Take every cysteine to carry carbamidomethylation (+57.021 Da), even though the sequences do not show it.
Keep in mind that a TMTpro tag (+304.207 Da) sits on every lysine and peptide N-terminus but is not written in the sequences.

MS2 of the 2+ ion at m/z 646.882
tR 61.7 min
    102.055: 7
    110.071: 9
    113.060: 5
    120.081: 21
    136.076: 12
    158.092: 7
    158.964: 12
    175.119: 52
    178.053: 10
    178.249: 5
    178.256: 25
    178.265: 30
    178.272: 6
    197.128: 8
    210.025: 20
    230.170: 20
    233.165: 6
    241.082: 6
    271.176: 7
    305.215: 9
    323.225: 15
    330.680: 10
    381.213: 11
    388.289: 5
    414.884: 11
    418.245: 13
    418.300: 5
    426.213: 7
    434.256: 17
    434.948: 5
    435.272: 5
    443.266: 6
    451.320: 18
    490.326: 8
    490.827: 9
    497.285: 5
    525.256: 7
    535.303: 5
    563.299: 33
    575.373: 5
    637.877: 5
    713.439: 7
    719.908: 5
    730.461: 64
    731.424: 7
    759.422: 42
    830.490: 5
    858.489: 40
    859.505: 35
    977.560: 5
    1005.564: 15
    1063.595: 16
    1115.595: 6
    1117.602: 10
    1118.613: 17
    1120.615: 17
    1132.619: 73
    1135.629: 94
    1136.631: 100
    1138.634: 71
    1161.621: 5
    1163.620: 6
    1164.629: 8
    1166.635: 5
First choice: EEPVVFLR (confidence 0.99)
PTMs: only the fixed ones
Formula: C54[13C]7H98N12[15N]2O16
Calculated mass: 1291.7461 Da
Share of listed intensity explained: 36%
Backbone bonds with an ion: 6 of 7
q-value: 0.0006
Measured neutral mass: 1291.749 Da
Stretches of unproven order: P3-V4
Marked peaks: immonium E 102.055, immonium F 120.081, y1-NH3 158.092, y1 175.119, y2-NH3 271.176, cleaved tag 305.215, y3-NH3 418.245, b1 434.256, y3 435.272, int(PVVF) 443.266, a2 535.303, b2 563.299, precursor-H2O(2+) 637.877, y6-NH3 713.439, y6 730.461, a4 731.424, b4 759.422, a5 830.490, b5 858.489, y7 859.505, a6 977.560, b6 1005.564

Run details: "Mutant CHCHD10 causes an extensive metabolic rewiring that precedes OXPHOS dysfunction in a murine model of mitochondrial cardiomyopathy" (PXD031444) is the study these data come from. The origin of the sample is Mus musculus. The sample: material: heart. Digested with trypsin. Spectra were recorded on Orbitrap Fusion Lumos using HCD fragmentation.